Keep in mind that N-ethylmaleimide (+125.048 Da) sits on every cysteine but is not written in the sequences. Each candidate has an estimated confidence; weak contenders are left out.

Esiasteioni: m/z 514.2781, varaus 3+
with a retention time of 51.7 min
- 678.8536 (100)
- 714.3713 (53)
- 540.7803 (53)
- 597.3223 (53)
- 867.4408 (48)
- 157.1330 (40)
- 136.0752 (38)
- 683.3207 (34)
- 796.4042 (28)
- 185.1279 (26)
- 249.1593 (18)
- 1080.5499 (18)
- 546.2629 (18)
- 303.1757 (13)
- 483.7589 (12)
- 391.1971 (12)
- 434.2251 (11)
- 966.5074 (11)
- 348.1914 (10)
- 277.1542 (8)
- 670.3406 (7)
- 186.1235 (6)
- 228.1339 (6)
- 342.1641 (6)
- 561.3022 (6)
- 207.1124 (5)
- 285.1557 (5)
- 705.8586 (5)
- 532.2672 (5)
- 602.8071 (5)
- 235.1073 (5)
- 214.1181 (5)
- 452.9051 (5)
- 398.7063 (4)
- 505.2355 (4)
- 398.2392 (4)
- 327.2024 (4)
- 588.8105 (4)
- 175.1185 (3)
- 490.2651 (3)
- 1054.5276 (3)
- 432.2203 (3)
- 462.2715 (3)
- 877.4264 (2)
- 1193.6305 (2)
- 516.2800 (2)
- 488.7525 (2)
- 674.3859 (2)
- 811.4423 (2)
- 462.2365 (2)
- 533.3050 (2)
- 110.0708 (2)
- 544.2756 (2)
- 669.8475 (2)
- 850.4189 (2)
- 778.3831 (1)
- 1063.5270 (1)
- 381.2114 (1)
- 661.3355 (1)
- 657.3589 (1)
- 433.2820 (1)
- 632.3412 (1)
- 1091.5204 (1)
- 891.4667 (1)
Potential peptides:
1. LAYLNVALHNEQR (prob. 99%)
PTMs: none
Calculated mass: 1539.8158 Da
Mass error: -2.1 ppm
Matched intensity: 94%
Bonds covered: 12 of 12
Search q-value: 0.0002
Measured neutral mass: 1539.812 Da
Stretches of unproven order: none
Labelled peaks:
ion	m/z
imm. H	110.07
imm. Y	136.08
a2	157.13
y1	175.12
b2	185.13
internal NV-CO	186.12
internal AY-CO	207.11
internal NV	214.12
internal LN	228.13
internal AY	235.11
internal YL-CO	249.16
internal YL	277.15
internal NVA	285.16
y2	303.18
internal LNV	327.20
y5²⁺	342.16
b3	348.19
internal YLN	391.20
internal LNVA	398.24
y6²⁺	398.71
y3	432.22
y7²⁺	434.23
y11³⁺	452.91
internal AYLN	462.24
y8²⁺	483.76
internal YLNV	490.27
y9-NH3²⁺	532.27
y9²⁺	540.78
y4	546.26
y10-NH3²⁺	588.81
y10²⁺	597.32
b6-NH3	657.36
y11-H2O²⁺	669.85
y11-NH3²⁺	670.34
b6	674.39
y11²⁺	678.85
y5	683.32
y12-NH3²⁺	705.86
y12²⁺	714.37
y6	796.40
y7-NH3	850.42
y7	867.44
y8	966.51
y9-NH3	1063.53
y9	1080.55
y10	1193.63

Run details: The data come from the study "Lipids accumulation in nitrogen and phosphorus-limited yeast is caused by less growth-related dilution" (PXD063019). Species listed for the study: Yarrowia lipolytica and Rhodotorula toruloides. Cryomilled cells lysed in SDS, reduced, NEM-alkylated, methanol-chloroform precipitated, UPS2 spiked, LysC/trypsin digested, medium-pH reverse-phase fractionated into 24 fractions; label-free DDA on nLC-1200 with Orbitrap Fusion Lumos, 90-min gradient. The sample: strain: IFO0880; material: cells; method: label-free data-dependent acquisition, Orbitrap Fusion Lumos. The digestion used trypsin. MS/MS fragmentation: HCD.